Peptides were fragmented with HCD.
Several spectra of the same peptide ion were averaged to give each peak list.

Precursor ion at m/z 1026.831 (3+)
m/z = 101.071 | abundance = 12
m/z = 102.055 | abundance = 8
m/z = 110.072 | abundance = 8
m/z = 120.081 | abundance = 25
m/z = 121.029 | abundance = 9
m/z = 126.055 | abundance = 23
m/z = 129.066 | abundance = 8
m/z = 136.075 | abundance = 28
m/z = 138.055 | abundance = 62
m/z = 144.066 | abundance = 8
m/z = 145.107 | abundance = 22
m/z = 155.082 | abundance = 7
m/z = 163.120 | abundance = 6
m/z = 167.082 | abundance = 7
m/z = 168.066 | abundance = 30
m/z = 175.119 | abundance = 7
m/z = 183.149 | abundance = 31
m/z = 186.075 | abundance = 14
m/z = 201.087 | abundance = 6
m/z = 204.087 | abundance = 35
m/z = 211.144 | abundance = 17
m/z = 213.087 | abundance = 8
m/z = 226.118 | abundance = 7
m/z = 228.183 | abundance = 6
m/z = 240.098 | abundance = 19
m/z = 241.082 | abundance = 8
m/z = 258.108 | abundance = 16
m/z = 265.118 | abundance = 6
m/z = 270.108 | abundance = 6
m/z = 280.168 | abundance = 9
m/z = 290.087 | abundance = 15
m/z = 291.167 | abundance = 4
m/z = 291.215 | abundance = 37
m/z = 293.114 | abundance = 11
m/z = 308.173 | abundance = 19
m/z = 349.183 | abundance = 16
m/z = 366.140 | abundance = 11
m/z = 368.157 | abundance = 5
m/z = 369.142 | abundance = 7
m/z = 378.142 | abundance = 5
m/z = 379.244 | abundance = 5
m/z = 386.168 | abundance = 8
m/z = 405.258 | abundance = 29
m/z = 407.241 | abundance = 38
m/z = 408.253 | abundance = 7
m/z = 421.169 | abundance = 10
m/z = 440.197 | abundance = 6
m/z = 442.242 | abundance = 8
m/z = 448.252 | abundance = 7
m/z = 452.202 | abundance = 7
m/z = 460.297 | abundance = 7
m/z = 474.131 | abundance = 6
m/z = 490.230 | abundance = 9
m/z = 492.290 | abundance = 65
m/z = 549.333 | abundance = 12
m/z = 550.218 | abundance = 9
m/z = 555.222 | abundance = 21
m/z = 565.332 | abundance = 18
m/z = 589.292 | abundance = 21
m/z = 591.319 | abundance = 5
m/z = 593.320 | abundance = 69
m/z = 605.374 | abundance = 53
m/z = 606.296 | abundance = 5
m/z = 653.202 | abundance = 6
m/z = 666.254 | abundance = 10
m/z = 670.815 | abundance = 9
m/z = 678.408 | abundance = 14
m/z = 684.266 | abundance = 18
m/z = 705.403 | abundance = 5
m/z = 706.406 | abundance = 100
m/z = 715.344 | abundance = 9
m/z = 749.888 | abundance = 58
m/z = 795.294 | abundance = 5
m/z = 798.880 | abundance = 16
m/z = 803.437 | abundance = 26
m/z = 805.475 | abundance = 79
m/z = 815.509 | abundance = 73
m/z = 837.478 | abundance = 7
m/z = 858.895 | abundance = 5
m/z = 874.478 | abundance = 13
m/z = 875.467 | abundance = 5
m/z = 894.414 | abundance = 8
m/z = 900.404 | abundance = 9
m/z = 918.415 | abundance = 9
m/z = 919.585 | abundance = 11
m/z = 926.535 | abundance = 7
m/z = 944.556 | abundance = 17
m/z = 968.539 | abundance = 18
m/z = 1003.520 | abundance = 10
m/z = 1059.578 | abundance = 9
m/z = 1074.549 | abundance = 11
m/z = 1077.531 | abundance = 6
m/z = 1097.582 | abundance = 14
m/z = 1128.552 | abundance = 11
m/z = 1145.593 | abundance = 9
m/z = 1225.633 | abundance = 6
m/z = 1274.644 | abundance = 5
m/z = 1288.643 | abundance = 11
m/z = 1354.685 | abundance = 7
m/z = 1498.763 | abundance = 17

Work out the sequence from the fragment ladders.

The precursor ion (m/z 1026.831, charge 3+) has a neutral mass of 3077.471 Da.

Series: y; read from: C-terminus; start: water plus a proton (19.018):
y1 291.215: +272.197 = K(+144.10)
y2 405.258: +114.043 = N
y3 492.290: +87.032 = S
y4 605.374: +113.084 = L/I
y6 815.509: +210.135 = maybe L/I + P; order not shown
y7 944.556: +129.047 = E
y8 1059.578: +115.022 = D
Delta (MH+ - last y): 2018.90 = an unread stretch

We read the b series from the N-terminus, starting from a proton (1.007):
b1 308.173: +307.166 = Y with the terminal +144.10
b2 407.241: +99.068 = V
b3 593.320: +186.079 = W
b4 706.406: +113.086 = L/I
b5 805.475: +99.069 = V
b6 968.539: +163.064 = Y
b7 1097.582: +129.043 = E
b8 1225.633: +128.051 = Q
b9 1354.685: +129.052 = E

The complement of y 1059.578 lies 665.22 from b 1354.685: an unread stretch

Together the steps give (+144.10)-YVWLVYEQE(665.22 Da)DE(210.135 Da)LSNK(+144.10), with each open stretch written as its mass. L = Leu or Ile.

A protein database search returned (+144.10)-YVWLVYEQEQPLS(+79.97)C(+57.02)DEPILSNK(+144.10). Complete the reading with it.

QPLS(+79.97)C(+57.02) accounts for the 665.22 gap (calc. 665.224).
PI accounts for the 210.135 gap (calc. 210.137).
The whole peptide comes to 3077.470 Da, against 3077.471 measured.

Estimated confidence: 0.99
Annotation: b4 = 706.406, b5 = 805.475, y6 = 815.509, b3 = 593.320, y3 = 492.290, y12-H3PO4^2 = 749.888, y4 = 605.374, b2 = 407.241, y1 = 291.215, PL-CO internal = 183.149, y2 = 405.258, Y immonium = 136.075, tag ion = 145.107, EQ-H2O internal = 240.098, b1 = 308.173, a3 = 565.332, b6 = 968.539, y7 = 944.556, PL internal = 211.144, y12-H3PO4 = 1498.763, y12^2 = 798.880, EQ internal = 258.108, a4 = 678.408, b7 = 1097.582, Q immonium = 101.071, YE internal = 293.114, y10-H3PO4 = 1288.643, YEQ internal = 421.169, y14-H2O^2 = 918.415, y8 = 1059.578, YEQE internal = 550.218, QEQ internal = 386.168, E immonium = 102.055, b9 = 1354.685, y7-H2O = 926.535, QP internal = 226.118, PLS(+79.97)C(+57.02)D internal = 653.202, b8 = 1225.633, YE-CO internal = 265.118, a2 = 379.244, PLS(+79.97) internal = 378.142, QEQ-H2O internal = 368.157